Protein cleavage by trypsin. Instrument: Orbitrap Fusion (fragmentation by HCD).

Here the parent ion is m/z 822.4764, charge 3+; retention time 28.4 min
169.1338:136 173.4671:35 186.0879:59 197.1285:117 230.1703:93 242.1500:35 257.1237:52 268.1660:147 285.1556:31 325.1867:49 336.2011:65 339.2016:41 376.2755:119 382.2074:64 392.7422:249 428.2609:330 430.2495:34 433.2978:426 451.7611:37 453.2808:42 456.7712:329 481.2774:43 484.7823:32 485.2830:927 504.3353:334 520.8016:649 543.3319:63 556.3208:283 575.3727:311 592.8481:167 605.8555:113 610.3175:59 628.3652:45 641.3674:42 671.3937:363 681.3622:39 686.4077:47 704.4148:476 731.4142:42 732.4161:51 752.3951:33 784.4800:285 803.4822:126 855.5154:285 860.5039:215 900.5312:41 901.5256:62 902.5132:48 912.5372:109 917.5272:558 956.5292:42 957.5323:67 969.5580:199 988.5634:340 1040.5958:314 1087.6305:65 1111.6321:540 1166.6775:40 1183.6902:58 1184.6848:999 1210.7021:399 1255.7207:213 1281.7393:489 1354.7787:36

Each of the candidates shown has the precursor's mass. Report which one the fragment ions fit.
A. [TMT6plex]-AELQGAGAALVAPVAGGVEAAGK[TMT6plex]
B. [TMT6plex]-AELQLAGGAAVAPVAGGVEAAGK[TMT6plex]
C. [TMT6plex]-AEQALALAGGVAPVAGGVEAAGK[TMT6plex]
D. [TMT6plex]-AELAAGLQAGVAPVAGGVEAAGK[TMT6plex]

Select B ([TMT6plex]-AELQLAGGAAVAPVAGGVEAAGK[TMT6plex]). The number of matched b and y ions is 21 for A, 25 for B, 19 for C and 21 for D.

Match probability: 0.99
Fragment annotation: 376.2755 y1, 433.2978 y2, 504.3353 y3, 575.3727 y4, 704.4148 y5, 803.4822 y6, 860.5039 y7, 917.5272 y8, 988.5634 y9, 1087.6305 y10, 1184.6848 y11, 592.8481 y11++, 1255.7207 y12, 628.3652 y12++, 430.2495 b2, 543.3319 b3, 671.3937 b4, 784.4800 b5, 855.5154 b6, 912.5372 b7, 969.5580 b8, 1040.5958 b9, 1111.6321 b10, 1210.7021 b11, 1281.7393 b12, 686.4077 y5-H2O, 1166.6775 y11-H2O, 169.1338 internal PV-CO, 186.0879 internal AGG, 197.1285 internal PV, 242.1500 internal LQ, 257.1237 internal AGGA, 268.1660 internal VAP, 285.1556 internal VAGG, 325.1867 internal PVAG, 339.2016 internal AVAP, 382.2074 internal PVAGG, 481.2774 internal PVAGGV, 230.1703 intact tag